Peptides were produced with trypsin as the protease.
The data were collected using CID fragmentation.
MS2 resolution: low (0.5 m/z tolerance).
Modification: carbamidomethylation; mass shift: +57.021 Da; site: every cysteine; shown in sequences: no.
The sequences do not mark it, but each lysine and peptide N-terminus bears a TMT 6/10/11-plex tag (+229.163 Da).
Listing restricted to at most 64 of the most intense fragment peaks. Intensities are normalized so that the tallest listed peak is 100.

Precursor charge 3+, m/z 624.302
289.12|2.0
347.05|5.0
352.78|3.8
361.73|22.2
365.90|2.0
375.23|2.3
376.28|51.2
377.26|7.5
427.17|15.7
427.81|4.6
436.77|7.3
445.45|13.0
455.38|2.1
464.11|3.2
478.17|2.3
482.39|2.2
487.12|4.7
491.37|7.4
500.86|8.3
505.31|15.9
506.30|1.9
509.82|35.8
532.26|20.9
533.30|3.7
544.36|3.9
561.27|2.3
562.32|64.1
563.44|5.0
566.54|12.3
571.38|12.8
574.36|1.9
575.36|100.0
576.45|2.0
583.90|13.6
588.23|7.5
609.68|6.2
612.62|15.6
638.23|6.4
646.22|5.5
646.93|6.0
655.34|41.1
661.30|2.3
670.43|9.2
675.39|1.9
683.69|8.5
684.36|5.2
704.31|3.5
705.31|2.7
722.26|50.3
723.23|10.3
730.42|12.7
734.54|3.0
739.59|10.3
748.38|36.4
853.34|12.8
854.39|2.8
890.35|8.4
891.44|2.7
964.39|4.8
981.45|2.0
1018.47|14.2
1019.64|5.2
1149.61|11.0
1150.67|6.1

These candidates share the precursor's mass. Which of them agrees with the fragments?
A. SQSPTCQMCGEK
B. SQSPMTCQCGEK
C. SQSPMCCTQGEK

Answer: A
Compare the matched b and y ions: 17 for A, 9 for B and 6 for C.

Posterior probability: 99%
Interpreted peaks:
- 361.73: y4^2+
- 376.28: y1
- 377.26: y1 isotope
- 427.17: y5^2+ or b2-H2O
- 436.77: b6-H2O^2+
- 491.37: y6^2+
- 500.86: b7-H2O^2+
- 505.31: y2
- 506.30: y2 isotope
- 509.82: b7^2+
- 532.26: b3
- 533.30: b3 isotope
- 544.36: y3-H2O
- 562.32: y3
- 563.44: y3 isotope
- 566.54: b8-H2O^2+
- 571.38: y7^2+
- 575.36: b8^2+
- 646.22: b9-H2O^2+
- 655.34: b9^2+
- 661.30: y9-H2O^2+
- 670.43: y9^2+
- 683.69: b10^2+
- 704.31: y4-H2O
- 722.26: y4
- 723.23: y4 isotope
- 730.42: b5
- 739.59: b11-H2O^2+
- 748.38: b11^2+
- 853.34: y5
- 854.39: y5 isotope
- 890.35: b6
- 891.44: b6 isotope
- 964.39: y6-NH3
- 981.45: y6
- 1018.47: b7
- 1019.64: b7 isotope
- 1149.61: b8
- 1150.67: b8 isotope